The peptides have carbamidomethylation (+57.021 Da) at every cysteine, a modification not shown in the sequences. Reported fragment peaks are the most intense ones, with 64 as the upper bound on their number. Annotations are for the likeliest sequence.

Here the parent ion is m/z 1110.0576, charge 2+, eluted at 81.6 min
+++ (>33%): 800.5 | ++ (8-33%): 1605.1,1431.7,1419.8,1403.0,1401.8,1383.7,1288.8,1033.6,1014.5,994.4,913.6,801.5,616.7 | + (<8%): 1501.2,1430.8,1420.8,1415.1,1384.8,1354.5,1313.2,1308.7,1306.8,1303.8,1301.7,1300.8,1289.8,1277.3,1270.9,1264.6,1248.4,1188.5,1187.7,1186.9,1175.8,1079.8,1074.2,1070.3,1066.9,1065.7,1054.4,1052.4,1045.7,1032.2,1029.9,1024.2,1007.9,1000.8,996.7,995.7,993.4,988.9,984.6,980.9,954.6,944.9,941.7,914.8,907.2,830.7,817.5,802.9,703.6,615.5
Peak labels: 800.5: y7+; 1401.8: b14-H2O+; 801.5: y7+ isotope; 913.6: y8+; 1419.8: b14+; 1403.0: b14-H2O+ isotope; 1014.5: y9+; 1288.8: b13-H2O+; 1033.6: b10+; 1605.1: y15+; 1420.8: b14+ isotope; 1301.7: y12+; 1306.8: b13+; 1430.8: y13+; 1187.7: b12-H2O+; 1186.9: y11+; 703.6: y6+; 1289.8: b13-H2O+ isotope; 615.5: b6+
Best match: LDLSSVSSEDATTLPSPQMLK (0.99)
Formula: C94H159N23O36S | Theoretical neutral mass: 2218.1039 Da | Share of listed intensity explained: 56% | Bond coverage: 8 of 20 | Source protein: 1-phosphatidylinositol 4,5-bisphosphate phosphodiesterase eta-2 (PLCH2, O75038) | Location: 443-463 | Taxon: Homo sapiens | Measured neutral mass: 2218.101 Da | Order taken from the database: L1-V6, A11-T12, S16-K21

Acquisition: In terms of species, the sample is from Homo sapiens. Experimental condition: strain: 38HK (HPV38 E6/E7-transformed keratinocytes); material: nuclear protein extract; extract: tandem affinity purification (IgG then calmodulin). Proteolysis: trypsin. Instrument: LTQ Orbitrap Elite; fragmentation: CID. Low-resolution MS/MS; allow 0.5 m/z on fragment masses.